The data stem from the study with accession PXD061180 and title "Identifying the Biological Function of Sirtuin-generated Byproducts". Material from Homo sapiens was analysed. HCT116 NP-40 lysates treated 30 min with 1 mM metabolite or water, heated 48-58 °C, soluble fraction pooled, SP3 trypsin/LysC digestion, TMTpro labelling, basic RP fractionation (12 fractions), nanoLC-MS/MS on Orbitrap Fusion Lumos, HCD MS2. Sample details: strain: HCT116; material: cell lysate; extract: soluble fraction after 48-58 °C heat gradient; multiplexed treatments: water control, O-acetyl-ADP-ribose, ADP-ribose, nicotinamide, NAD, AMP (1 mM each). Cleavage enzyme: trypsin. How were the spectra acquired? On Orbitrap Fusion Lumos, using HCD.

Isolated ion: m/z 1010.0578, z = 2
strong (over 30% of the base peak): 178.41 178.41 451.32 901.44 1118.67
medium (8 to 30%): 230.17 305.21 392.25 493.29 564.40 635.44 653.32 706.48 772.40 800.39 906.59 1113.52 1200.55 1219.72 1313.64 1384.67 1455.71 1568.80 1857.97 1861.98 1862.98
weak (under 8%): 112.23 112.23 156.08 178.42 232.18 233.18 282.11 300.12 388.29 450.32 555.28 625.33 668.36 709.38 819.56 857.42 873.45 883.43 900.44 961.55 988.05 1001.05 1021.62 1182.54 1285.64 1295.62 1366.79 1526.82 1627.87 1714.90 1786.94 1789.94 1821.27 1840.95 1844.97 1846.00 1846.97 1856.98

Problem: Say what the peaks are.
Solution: 451.32: y1 +K[TMTpro], 564.40: y2 +L, 635.44: y3 +A, 706.48: y4 +A, 819.56: y5 +L, 906.59: y6 +S, 1021.62: y7 +D, 1118.67: y8 +P, 1219.72: y9 +T, 1366.79: y10 +F, 1526.82: y11 +C[Carbamidomethyl], 1627.87: y12 +T, 392.25: b1 +[TMTpro]-S, 493.29: b2 +T, 653.32: b3 +C[Carbamidomethyl], 800.39: b4 +F, 901.44: b5 +T, 1113.52: b7 +PD, 1200.55: b8 +S, 1313.64: b9 +L, 1384.67: b10 +A, 1455.71: b11 +A, 1568.80: b12 +L, 883.43: b5-H2O, 1182.54: b8-H2O, 1295.62: b9-H2O, 625.33: a3, 772.40: a4, 873.45: a5, 1285.64: a9, 1001.05: p-H2O 2+, 282.11: int(PDS-H2O), 300.12: int(PDS), 555.28: int(PDSLAA), 305.21: intact tag

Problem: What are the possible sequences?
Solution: [TMTpro]-STC[Carbamidomethyl]FTPDSLAALK[TMTpro] (prob. 99%)

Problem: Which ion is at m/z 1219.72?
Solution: m/z 1219.72 is identified as y9, representing the last 9 residues (TPDSLAALK), charge 1+.